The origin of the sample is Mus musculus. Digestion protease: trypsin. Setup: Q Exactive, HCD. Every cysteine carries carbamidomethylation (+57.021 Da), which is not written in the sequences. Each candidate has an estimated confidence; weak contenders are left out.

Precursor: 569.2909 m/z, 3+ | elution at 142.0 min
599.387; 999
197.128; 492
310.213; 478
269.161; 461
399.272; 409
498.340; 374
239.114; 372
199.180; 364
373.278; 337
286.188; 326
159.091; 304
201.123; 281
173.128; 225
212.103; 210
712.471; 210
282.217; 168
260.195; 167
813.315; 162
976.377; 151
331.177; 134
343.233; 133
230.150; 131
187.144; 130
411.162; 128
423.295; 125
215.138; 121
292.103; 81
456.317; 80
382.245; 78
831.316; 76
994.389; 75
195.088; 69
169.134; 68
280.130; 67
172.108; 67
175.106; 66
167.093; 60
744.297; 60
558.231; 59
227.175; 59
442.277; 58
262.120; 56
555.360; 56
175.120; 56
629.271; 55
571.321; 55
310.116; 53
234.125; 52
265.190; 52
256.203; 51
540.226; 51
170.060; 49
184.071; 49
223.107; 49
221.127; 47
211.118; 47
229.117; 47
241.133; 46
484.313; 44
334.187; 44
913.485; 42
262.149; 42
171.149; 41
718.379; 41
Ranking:
  GDHTFADSYITVLPR(me) (confidence 0.85)
  anything else (confidence 0.15)
Mods: methylation on R15
Chemical formula: C77H116N20O24
Intensity explained: 62%
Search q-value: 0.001
Protein: Membrane-associated phosphatidylinositol transfer protein 2 (Pitpnm2, Q6ZPQ6)
Residues: 1075-1089
Order taken from the database: G1-H3, S8-Y9, P14-R15
Matched peaks: 286.188: y(2) | 399.272: y(3) | 498.340: y(4) | 599.387: y(5) | 712.471: y(6) | 310.116: b(3) | 411.162: b(4) | 558.231: b(5) | 629.271: b(6) | 744.297: b(7) | 994.389: b(9) | 172.108: y(1)-NH3 | 269.161: y(2)-NH3 | 382.245: y(3)-NH3 | 292.103: b(3)-H2O | 540.226: b(5)-H2O | 813.315: b(8)-H2O | 976.377: b(9)-H2O | 173.128: int. TV-CO | 187.144: int. IT-CO | 197.128: int. IT-H2O | 201.123: int. TV | 211.118: int. HT-CO | 215.138: int. IT | 239.114: int. HT | 310.213: int. VLP